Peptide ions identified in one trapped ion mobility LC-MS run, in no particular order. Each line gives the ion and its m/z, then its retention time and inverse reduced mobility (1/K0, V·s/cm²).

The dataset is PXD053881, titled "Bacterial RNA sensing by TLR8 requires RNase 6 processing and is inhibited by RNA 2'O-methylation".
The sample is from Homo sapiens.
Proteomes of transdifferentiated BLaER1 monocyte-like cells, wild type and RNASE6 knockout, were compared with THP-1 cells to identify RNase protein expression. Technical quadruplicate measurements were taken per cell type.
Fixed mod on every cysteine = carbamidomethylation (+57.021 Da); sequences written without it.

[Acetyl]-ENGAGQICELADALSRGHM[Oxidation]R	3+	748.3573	59.0	0.900
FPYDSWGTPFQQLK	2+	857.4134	80.1	1.056
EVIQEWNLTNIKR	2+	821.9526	56.9	1.058
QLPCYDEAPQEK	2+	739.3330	28.0	0.982
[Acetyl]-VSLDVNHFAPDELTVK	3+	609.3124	74.4	0.831
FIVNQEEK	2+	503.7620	18.0	0.843
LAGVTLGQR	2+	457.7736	27.8	0.798
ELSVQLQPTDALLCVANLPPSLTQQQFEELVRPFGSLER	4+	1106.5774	95.1	0.997
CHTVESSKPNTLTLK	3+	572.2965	13.5	0.870
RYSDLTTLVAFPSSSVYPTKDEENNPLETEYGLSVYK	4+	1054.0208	84.1	0.935
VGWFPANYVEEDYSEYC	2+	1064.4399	87.5	1.162
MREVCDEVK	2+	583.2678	8.9	0.891
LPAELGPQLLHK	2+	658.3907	52.1	0.994
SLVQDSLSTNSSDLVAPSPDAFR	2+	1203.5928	74.3	1.254
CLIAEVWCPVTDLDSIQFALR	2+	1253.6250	94.1	1.302
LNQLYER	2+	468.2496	16.0	0.803
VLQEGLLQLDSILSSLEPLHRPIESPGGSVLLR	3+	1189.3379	93.0	1.224
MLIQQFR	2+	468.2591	42.0	0.818
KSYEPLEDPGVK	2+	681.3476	22.4	0.945
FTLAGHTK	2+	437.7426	10.4	0.794
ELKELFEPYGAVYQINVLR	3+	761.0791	84.1	0.921
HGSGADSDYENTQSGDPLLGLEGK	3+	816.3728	54.0	0.907
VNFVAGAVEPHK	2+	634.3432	29.9	0.960
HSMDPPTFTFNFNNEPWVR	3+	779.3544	81.7	0.898
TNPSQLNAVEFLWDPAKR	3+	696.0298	78.5	0.945
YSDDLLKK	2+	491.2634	15.6	0.834
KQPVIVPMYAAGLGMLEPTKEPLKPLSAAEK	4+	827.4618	77.7	1.046
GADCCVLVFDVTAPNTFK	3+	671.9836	80.6	0.916
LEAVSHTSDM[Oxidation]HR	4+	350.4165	4.5	0.691
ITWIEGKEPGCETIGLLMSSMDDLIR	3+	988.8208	93.6	1.054
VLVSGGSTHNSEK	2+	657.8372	6.3	0.979
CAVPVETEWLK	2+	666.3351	63.3	0.940
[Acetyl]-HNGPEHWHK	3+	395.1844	5.7	0.712
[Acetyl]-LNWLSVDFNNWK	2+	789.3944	92.1	1.042
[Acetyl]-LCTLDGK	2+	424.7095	24.5	0.761
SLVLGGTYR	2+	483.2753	34.0	0.838
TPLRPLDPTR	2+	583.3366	21.5	0.892
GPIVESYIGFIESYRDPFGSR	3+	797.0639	87.8	0.890
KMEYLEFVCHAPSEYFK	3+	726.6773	71.0	0.894
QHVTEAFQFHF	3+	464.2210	64.2	0.742
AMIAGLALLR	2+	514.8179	75.0	0.888
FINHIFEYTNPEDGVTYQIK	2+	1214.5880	72.3	1.300
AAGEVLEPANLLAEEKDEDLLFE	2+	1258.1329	87.4	1.314
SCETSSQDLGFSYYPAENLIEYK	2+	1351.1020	81.7	1.332
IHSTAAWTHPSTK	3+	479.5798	9.1	0.768
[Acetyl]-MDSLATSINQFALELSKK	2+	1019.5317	94.0	1.294
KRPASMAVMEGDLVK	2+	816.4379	31.7	1.055
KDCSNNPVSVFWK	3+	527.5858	56.4	0.751
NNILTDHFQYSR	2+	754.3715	45.8	1.011
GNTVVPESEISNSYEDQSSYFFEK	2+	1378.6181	73.9	1.334
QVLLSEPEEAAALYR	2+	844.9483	67.9	1.057
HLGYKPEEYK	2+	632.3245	9.7	0.940
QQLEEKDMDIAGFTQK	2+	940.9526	49.3	1.120
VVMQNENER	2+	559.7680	7.4	0.882
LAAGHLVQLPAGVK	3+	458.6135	47.8	0.804
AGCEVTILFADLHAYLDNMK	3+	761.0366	93.0	0.961
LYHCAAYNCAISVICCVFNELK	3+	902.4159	93.3	0.997
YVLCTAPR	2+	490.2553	23.0	0.821
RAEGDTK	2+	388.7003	5.3	0.771